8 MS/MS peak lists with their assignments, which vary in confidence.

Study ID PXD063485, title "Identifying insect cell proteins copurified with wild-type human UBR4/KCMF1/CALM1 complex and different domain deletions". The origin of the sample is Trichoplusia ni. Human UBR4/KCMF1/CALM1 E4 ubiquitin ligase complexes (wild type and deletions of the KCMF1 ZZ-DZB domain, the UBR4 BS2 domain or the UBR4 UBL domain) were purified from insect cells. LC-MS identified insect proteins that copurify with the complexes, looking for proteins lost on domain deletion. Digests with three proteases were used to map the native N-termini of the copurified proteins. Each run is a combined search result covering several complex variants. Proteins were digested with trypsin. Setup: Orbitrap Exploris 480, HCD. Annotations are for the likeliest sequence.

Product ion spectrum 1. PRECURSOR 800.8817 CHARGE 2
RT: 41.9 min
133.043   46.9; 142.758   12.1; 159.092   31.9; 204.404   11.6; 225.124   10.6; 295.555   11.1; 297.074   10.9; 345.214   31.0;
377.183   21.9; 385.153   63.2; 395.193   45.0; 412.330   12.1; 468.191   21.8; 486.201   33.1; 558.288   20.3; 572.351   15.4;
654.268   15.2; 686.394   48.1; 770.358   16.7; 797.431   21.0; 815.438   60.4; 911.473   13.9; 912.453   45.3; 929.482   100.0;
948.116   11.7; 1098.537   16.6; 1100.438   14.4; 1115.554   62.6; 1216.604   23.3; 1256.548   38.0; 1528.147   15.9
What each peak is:
imm(C(cam)) 133.04
imm(W) 159.09
b2 225.12
y3 345.21
b3 385.15
b4-H2O 468.19
b4 486.20
y9++ 558.29
y5 572.35
b5-H2O 654.27
y6 686.39
y7-H2O 797.43
y7 815.44
y8-H2O 911.47
y8-NH3 912.45
y8 929.48
y9-NH3 1098.54
b9 1100.44
y9 1115.55
y10 1216.60
b10 1256.55
ID: (-18.01)-ELC(+57.02)TWNENARPTK
Assignment confidence: likely

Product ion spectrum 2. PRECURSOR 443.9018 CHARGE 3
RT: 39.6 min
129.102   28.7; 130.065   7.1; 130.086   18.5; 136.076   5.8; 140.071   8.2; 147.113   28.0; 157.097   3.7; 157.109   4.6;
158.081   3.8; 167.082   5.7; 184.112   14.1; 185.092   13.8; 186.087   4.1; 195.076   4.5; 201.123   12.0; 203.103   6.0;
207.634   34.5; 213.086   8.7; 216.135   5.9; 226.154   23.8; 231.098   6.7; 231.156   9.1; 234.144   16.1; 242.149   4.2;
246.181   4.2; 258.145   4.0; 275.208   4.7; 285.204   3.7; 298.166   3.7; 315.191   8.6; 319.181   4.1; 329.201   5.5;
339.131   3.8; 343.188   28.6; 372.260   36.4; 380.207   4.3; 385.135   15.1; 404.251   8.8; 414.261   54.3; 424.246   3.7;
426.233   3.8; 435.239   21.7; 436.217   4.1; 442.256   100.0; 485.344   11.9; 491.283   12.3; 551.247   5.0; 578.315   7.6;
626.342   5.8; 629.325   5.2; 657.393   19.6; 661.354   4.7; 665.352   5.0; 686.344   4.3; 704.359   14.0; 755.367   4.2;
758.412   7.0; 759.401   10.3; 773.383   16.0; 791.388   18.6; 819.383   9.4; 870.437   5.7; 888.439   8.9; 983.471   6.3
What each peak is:
y1-H2O 129.10
y1-NH3 130.09
y1 147.11
internal PS-CO 157.10
internal PS-H2O 167.08
internal PS 185.09
internal LS 201.12
y2-H2O 216.14
y2 234.14
internal SGL 258.15
a2 315.19
b2 343.19
y4 404.25
a3 414.26
b3-H2O 424.25
y10-NH3++ 436.22
b3 442.26
y5 491.28
y6 578.32
b5 626.34
y7-H2O 629.33
b6-H2O 665.35
y8-H2O 686.34
y8 704.36
y9-H2O 773.38
y9 791.39
y10-H2O 870.44
y10 888.44
b10 983.47
ID: RWVPSGS(-18.01)SSGLSK
Assignment confidence: probable

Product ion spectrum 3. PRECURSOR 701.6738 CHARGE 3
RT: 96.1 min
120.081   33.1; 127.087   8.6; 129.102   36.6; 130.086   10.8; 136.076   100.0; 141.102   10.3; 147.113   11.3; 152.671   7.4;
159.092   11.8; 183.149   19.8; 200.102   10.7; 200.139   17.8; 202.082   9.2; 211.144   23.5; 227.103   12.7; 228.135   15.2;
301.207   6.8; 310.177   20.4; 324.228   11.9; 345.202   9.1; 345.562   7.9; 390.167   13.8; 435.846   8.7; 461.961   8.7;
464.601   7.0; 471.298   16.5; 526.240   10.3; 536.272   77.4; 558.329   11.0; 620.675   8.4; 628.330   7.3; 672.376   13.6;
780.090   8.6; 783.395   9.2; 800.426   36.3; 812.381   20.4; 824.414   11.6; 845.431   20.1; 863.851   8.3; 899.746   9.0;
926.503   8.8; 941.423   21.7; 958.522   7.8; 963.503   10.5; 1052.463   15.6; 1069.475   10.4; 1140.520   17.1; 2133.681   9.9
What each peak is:
imm(F) 120.08
y1-H2O 129.10
y1-NH3 130.09
imm(Y) 136.08
y1 147.11
a2 183.15
internal AQ 200.10
internal SN 202.08
b2 211.14
internal EP 227.10
y2 310.18
b3 324.23
internal PEY 390.17
b4 471.30
y8-H2O++ 526.24
y4 536.27
b5 558.33
b6 672.38
b7-NH3 783.40
b7 800.43
y6 812.38
y7 941.42
b8 963.50
y8-NH3 1052.46
y8 1069.48
y9 1140.52
ID: PLIFSNQYAQEFEPEYK
Assignment confidence: confident

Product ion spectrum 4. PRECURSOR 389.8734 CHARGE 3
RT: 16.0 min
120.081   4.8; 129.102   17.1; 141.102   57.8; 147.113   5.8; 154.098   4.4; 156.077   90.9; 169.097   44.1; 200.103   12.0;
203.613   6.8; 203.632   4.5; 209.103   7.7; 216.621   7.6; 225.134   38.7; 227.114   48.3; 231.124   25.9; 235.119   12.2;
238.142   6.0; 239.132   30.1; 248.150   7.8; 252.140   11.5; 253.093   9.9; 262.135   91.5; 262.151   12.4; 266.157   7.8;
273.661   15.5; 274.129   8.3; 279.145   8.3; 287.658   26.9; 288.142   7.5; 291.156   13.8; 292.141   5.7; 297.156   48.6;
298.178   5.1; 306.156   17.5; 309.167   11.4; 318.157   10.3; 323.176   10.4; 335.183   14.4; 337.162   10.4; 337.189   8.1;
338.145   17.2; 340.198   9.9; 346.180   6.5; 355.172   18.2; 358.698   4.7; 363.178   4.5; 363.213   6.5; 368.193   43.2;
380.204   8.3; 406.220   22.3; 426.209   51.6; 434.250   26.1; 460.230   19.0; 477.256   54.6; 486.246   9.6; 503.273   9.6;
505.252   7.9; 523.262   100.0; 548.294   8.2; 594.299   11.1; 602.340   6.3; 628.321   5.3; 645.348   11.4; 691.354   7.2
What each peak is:
internal PA-CO 141.10
y1 156.08
internal PA 169.10
internal AQ 200.10
b3++ 203.61
y2-H2O 209.10
y2 227.11
internal HP 235.12
b4++ 239.13
y5++ 262.14
b5-NH3++ 279.15
b5++ 287.66
b2-H2O 291.16
b2-NH3 292.14
internal PAQ 297.16
internal HPA 306.16
b2 309.17
b6++ 323.18
y3-H2O 337.16
internal PAPA 337.19
y3-NH3 338.15
y7++ 346.18
y3 355.17
internal APAQ 368.19
b3 406.22
y4 426.21
b4-NH3 460.23
b4 477.26
y5 523.26
y6 594.30
b6-NH3 628.32
b6 645.35
y7 691.35
ID: (+43.01)-KHPAPAPAQAH
Assignment confidence: probable

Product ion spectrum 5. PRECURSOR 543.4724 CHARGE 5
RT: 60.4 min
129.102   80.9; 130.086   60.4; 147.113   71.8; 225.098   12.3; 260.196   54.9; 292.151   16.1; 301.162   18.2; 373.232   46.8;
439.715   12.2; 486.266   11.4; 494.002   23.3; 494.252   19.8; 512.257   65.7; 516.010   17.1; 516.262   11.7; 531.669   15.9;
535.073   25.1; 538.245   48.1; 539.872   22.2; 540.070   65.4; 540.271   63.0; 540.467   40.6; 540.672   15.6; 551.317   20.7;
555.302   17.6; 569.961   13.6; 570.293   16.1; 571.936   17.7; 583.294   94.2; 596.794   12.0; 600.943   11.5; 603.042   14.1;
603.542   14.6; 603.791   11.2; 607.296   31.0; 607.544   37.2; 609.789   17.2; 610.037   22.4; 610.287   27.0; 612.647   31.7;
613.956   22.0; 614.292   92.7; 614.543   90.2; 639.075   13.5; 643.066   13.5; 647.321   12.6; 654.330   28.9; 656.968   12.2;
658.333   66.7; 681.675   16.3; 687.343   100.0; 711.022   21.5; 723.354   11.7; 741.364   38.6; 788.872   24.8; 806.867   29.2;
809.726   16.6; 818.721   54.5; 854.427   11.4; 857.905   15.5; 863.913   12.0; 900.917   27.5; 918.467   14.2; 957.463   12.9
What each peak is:
y1-H2O 129.10
y1-NH3 130.09
y1 147.11
internal SH 225.10
y2 260.20
b5++ 292.15
b2 301.16
y6++ 373.23
b8++ 439.72
y8-NH3++ 486.27
b4-H2O 494.25
b4 512.26
b14+++ 538.25
precursor-H2O^5 539.87
precursor-NH3^5 540.07
precursor-NH3^5 M+1 540.27
precursor-NH3^5 M+2 540.47
precursor-NH3^5 M+3 540.67
y9++ 551.32
a5 555.30
y14+++ 569.96
y14+++ M+1 570.29
b5 583.29
y15+++ 612.65
b16+++ 613.96
b6 654.33
b17+++ 656.97
y16+++ 658.33
y17+++ 687.34
y18+++ 711.02
b7-H2O 723.35
b7 741.36
b14++ 806.87
b21+++ 818.72
y15++ 918.47
ID: (+43.01)-TRPNAASHQGRDYDLNEIRSELK
Assignment confidence: probable

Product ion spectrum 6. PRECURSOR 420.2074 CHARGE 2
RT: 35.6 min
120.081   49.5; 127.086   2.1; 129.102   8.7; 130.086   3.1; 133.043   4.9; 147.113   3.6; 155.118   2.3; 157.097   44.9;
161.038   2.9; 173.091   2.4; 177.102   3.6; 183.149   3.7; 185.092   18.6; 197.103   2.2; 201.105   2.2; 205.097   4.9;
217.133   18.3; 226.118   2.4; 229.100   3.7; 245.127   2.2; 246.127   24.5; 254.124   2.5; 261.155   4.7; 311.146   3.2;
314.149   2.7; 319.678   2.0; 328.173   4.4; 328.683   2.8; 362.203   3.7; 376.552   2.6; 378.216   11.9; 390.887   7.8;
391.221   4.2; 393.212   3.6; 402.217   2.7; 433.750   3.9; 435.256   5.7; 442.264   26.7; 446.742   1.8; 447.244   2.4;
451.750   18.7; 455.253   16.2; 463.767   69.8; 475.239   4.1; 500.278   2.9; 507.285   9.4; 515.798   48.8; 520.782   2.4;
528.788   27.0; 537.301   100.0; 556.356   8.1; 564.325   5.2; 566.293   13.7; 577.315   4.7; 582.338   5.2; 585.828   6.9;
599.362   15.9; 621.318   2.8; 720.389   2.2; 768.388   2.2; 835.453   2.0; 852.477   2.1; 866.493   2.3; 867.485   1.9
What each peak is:
imm(F) 120.08
y1-H2O 129.10
y1-NH3 130.09
a1 133.04
y1 147.11
a2 246.13
y2 261.16
y3 362.20
y5 566.29
ID: C(+57.02)IGFTNK
Assignment confidence: possible

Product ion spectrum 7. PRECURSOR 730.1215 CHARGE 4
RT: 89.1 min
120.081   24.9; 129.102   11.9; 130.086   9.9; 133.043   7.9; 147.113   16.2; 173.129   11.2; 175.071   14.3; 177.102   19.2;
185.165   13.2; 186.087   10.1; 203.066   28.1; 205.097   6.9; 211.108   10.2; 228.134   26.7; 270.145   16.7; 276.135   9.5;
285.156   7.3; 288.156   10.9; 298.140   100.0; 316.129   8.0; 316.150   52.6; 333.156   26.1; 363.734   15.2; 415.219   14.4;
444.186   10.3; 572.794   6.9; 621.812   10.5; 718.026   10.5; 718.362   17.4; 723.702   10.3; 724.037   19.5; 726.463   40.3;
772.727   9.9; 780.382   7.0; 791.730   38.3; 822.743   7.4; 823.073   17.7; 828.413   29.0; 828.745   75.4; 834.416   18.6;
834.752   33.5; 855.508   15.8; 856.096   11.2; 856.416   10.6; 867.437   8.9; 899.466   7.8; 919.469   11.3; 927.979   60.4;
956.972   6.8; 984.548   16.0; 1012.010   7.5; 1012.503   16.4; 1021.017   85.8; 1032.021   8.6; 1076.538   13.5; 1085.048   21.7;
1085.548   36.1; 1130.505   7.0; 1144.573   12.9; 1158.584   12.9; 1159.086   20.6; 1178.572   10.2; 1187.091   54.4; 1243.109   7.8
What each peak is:
imm(F) 120.08
y1-H2O 129.10
y1-NH3 130.09
imm(C(cam)) 133.04
y1 147.11
a2 175.07
internal GF-CO 177.10
internal QG 186.09
b2 203.07
internal GF 205.10
internal VQ 228.13
internal FQ 276.14
internal VQG 285.16
a3 288.16
b3-H2O 298.14
b3 316.15
internal QGF 333.16
y6++ 363.73
b4 415.22
y9++ 572.79
y18+++ 723.70
y18+++ M+1 724.04
y6 726.46
y19+++ 772.73
y20+++ 791.73
y21+++ 834.42
y21+++ M+1 834.75
y7 855.51
y22+++ 867.44
y15++ 899.47
y16-NH3++ 919.47
y16++ 927.98
y8 984.55
y17-H2O++ 1012.01
y17-NH3++ 1012.50
y17++ 1021.02
y18-NH3++ 1076.54
y18++ 1085.05
y18++ M+1 1085.55
y9 1144.57
y19++ 1158.58
y19++ M+1 1159.09
y20-NH3++ 1178.57
y20++ 1187.09
ID: DSIVQGFQWGTREGPLC(+57.02)EEPIRNVK selected as M+2
Assignment confidence: confident

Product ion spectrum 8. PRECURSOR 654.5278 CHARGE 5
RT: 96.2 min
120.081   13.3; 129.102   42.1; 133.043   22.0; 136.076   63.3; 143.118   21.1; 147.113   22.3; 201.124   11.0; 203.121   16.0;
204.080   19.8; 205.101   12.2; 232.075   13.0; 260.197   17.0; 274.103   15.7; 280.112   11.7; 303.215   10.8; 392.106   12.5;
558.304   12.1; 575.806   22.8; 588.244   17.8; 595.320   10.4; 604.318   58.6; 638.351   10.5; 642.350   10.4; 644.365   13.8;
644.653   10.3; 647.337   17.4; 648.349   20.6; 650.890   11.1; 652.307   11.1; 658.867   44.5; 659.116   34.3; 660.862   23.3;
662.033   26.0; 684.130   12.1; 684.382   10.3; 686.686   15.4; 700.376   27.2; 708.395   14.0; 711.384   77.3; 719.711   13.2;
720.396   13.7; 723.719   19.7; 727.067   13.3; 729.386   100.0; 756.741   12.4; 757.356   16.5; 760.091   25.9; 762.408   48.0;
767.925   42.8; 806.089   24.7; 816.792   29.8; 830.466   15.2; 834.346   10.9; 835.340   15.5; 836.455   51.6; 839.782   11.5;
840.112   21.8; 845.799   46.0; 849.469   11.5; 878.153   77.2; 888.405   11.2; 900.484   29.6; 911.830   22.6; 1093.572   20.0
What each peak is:
y1-H2O 129.10
imm(Y) 136.08
y1 147.11
a2 201.12
internal SDA 274.10
y2 303.22
y10++ 575.81
b5 588.24
y11++ 604.32
y17+++ 638.35
y12++ 660.86
y18+++ 662.03
y19+++ 700.38
y13++ 711.38
y20+++ 729.39
y21+++ 762.41
y14++ 767.93
y22+++ 806.09
b7-H2O 834.35
y15++ 836.46
y16++ 900.48
y20++ 1093.57
ID: LDMNNYTMVSDALQHITIGPPAHSRSDRK selected as M+1
Assignment confidence: confident